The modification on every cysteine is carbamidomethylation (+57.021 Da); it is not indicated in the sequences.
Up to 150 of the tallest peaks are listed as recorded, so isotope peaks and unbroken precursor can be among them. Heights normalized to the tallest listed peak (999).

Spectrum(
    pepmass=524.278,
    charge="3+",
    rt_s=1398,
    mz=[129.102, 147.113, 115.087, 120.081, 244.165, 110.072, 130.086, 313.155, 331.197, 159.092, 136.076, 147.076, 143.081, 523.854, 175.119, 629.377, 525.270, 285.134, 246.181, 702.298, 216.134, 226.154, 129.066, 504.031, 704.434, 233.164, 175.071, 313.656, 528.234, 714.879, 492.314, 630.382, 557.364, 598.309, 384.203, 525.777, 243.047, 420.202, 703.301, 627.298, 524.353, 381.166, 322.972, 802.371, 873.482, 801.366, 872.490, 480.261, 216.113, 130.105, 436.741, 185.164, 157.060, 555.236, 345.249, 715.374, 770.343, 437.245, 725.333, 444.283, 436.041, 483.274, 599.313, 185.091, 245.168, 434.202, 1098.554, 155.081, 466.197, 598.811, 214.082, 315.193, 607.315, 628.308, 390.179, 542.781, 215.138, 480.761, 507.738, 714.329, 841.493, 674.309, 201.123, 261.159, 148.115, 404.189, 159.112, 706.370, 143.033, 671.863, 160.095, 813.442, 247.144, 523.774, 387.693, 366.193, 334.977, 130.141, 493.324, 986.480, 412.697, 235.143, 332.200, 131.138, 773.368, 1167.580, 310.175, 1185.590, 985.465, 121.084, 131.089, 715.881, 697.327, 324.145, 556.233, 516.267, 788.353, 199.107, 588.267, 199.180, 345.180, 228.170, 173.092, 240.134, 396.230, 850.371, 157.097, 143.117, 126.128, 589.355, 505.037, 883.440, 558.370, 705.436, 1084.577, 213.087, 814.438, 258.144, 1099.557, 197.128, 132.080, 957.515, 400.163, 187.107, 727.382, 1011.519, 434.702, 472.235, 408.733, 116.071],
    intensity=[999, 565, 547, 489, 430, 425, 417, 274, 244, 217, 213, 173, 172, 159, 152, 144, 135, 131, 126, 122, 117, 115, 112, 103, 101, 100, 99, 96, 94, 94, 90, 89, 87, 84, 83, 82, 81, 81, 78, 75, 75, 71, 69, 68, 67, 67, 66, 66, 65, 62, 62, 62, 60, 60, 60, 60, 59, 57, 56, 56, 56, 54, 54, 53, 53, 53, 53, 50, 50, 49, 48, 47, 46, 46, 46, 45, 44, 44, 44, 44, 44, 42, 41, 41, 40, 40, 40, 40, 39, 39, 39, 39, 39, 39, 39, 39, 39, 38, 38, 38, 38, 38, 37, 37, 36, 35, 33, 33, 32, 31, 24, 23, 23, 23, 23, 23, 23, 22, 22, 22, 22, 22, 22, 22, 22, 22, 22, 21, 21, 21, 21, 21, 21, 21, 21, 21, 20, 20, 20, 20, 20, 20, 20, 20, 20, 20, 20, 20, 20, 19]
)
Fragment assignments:
m/z 147.113: y1 +K
m/z 244.165: y2 +P
m/z 331.197: y3 +S
m/z 444.283: y4 +I
m/z 557.364: y5 +L
m/z 704.434: y6 +F
m/z 841.493: y7 +H
m/z 1084.577: y9 +QD
m/z 607.315: y10(2+) +E
m/z 714.879: y12(2+) +SK
m/z 143.081: b1 +(+43.01)-V
m/z 434.202: b7(2+)
m/z 507.738: b8(2+) +F
m/z 129.102: y1-H2O
m/z 130.086: y1-NH3
m/z 226.154: y2-H2O
m/z 157.097: y3-H2O(2+)
m/z 598.309: y10-H2O(2+)
m/z 706.370: y12-NH3(2+)
m/z 850.371: b7-NH3
m/z 115.087: a1
m/z 400.163: DHF internal
m/z 110.072: H immonium
m/z 120.081: F immonium
m/z 121.084: F immonium 13C
m/z 130.105: y1-H2O 13C
m/z 131.089: y1-NH3 13C
m/z 148.115: y1 13C
m/z 245.168: y2 13C
m/z 332.200: y3 13C
m/z 434.702: b7(2+) 13C
m/z 558.370: y5 13C
m/z 598.811: y10-H2O(2+) 13C
m/z 599.313: y10-H2O(2+) 13C2
m/z 705.436: y6 13C
Candidate peptides:
1. (+43.01)-VSKEQDHFLISPK | very high, 99%
Elemental formula: C70H111N19O22
Monoisotopic mass: 1569.8151 Da
Matched intensity: 45%
Backbone bonds with an ion: 10 of 12
Order not shown by the fragments: S2-K3, Q5-D6

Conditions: Derived from Homo sapiens. Experimental condition: material: lung tissue; clinical group: adjacent non-tumor lung; method: label-free LC-MS/MS, Q Exactive, basic reversed-phase fractionation; fraction: bRPLC fraction 01. The protease used was trypsin. These are HCD spectra.